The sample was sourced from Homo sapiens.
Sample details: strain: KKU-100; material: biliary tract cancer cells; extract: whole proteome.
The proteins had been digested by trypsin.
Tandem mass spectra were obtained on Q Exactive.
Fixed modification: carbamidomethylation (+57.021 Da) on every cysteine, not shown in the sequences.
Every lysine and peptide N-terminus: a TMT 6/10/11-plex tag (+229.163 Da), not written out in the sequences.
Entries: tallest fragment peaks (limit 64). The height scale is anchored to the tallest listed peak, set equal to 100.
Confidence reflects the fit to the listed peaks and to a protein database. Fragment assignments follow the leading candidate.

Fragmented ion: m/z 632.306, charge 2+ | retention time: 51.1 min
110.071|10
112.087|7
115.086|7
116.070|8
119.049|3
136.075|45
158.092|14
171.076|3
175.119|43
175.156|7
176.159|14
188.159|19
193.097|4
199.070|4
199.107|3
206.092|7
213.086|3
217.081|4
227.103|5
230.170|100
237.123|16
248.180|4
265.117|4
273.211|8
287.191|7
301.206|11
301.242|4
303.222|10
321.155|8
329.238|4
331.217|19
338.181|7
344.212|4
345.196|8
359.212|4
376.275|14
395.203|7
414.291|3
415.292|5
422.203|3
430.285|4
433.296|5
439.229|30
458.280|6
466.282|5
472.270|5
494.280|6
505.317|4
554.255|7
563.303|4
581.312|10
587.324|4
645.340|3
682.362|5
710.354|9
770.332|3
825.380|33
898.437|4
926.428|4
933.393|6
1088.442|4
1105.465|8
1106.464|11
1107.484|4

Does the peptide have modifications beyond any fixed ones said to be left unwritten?
Negative.

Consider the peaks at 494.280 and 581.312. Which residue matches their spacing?
Gap: 87.032 | Match: serine (S) | Residue mass: 87.032

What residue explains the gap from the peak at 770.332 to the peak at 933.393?
The gap equals 163.061 and corresponds to tyrosine (Y), which has a residue mass of 163.063.

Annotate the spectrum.
112.09 (Imm-R-NH3), 136.08 (Imm-Y), 158.09 (y1-NH3+), 175.12 (y1+), 199.07 (int. SE-H2O), 217.08 (int. SE), 230.17 (intact tag), 237.12 (int. TY-CO), 265.12 (int. TY), 303.22 (a1+), 321.16 (y2-NH3+), 331.22 (b1+), 338.18 (y2+), 422.20 (y3-NH3+), 439.23 (y3+), 466.28 (a2+), 494.28 (b2+), 554.26 (y4+), 563.30 (b3-H2O+), 581.31 (b3+), 682.36 (a4+), 710.35 (b4+), 770.33 (y6+), 825.38 (b5+), 898.44 (a6+), 926.43 (b6+), 933.39 (y7+)

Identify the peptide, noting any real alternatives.
1) TYSEDTYR	near certain, 99%

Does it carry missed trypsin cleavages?
None.

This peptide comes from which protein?
Nuclear receptor subfamily 2 group C member 2 (NR2C2, P49116), residues 532 to 539.

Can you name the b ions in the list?
b1, b2, b3, b4, b5 and b6.

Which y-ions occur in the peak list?
y1, y2, y3, y4, y6 and y7.